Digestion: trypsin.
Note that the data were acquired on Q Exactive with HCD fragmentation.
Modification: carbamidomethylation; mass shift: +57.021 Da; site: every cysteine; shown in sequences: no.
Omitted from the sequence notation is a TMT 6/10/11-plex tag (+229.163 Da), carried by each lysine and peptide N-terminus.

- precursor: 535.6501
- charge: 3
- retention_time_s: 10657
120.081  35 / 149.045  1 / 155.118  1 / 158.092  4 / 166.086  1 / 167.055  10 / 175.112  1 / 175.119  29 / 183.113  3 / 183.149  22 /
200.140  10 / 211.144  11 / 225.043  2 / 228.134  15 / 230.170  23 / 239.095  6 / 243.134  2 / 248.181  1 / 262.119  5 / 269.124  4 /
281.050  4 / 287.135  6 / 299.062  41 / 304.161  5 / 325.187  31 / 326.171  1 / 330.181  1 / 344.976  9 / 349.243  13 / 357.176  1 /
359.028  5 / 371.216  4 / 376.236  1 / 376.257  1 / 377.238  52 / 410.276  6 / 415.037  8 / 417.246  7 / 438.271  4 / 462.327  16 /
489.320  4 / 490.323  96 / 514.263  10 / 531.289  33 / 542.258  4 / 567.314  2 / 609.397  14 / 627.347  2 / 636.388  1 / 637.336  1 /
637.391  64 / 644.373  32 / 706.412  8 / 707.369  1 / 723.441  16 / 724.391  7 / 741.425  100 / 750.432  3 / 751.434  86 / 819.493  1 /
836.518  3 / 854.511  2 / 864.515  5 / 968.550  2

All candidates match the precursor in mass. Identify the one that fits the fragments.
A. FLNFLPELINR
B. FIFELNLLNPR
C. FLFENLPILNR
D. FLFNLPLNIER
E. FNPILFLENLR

It's D: FLFNLPLNIER. Matched b and y ions: 9 for A, 5 for B, 5 for C, 14 for D and 4 for E.

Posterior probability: 99%
Labelled peaks: 120.081 (immonium F) | 158.092 (y1-NH3) | 175.119 (y1) | 183.149 (internal LP-CO) | 200.140 (internal NL-CO) | 211.144 (internal LP) | 228.134 (internal NL) | 230.170 (intact tag) | 243.134 (internal IE) | 262.119 (internal FN) | 287.135 (y2-NH3) | 304.161 (y2) | 325.187 (internal NLP) | 349.243 (a1) | 357.176 (internal NIE) | 371.216 (y6++) | 377.238 (b1) | 417.246 (y3) | 438.271 (internal NLPL) | 462.327 (a2) | 490.323 (b2) | 514.263 (y4-NH3) | 531.289 (y4) | 567.314 (internal PLNIE) | 609.397 (a3) | 627.347 (y5-NH3) | 637.391 (b3) | 644.373 (y5) | 723.441 (a4) | 741.425 (y6) | 751.434 (b4) | 836.518 (a5) | 854.511 (y7) | 864.515 (b5) | 968.550 (y8)